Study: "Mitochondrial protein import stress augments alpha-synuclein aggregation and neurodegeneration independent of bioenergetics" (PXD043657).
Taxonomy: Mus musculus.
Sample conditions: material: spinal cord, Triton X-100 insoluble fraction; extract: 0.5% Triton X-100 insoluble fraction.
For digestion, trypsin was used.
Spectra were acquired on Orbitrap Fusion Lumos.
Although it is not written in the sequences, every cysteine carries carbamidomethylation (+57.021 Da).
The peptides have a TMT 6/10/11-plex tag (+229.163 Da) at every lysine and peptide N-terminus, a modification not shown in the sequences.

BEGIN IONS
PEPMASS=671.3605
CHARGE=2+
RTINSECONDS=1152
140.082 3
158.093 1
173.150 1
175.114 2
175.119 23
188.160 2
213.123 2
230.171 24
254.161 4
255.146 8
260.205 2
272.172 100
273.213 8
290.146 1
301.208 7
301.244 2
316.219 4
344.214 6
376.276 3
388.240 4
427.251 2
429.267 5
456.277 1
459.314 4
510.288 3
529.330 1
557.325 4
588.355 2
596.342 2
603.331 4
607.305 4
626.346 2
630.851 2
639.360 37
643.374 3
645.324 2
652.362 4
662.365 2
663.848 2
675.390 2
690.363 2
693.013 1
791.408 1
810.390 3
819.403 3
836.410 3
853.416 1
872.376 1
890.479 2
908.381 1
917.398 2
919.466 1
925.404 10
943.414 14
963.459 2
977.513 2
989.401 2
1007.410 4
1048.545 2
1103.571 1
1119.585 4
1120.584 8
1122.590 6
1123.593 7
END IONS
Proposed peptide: ASSQSEM(ox)K
How sure: 90%
Modifications: oxidation on M7; Molecular formula: C49[13C]8H98N12[15N]2O20S; Calculated monoisotopic mass: 1340.7012 Da; Bond coverage: 6 of 7; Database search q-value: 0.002; Protein's organism: Mus musculus; Order taken from the database: S3-Q4
Identified fragments: y1 = 376.276 | b1 = 301.208 | b2 = 388.240 | b4 = 603.331 | b5 = 690.363 | b6 = 819.403 | y2-CH4SO = 459.314 | y3-CH4SO = 588.355 | y4-CH4SO = 675.390 | y6-CH4SO = 890.479 | y7-CH4SO = 977.513 | a1 = 273.213 | a5 = 662.365 | a6 = 791.408 | precursor-CH4SO++ = 639.360 | tag ion = 230.171